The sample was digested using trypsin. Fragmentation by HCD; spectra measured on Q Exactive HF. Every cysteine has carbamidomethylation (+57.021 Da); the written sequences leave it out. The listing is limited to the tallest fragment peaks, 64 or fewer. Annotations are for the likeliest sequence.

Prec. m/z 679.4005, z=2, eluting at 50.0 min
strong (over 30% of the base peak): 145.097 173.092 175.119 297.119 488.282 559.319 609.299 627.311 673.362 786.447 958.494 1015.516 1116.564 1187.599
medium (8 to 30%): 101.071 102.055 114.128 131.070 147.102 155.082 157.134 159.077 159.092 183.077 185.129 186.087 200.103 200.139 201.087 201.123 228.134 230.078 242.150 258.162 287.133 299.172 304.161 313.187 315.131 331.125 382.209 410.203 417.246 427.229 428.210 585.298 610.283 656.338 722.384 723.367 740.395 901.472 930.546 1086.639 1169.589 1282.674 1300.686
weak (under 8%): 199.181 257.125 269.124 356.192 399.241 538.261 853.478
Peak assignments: 930.546 is y8 | 1086.639 is y10 | 173.092 is b2 | 155.082 is b2-H2O | 145.097 is a2 | 102.055 is E immonium
Top hit: TAVGVVDLIITEK
Estimated probability: 40%
Not ruled out: -
Observed mass: 1356.786 Da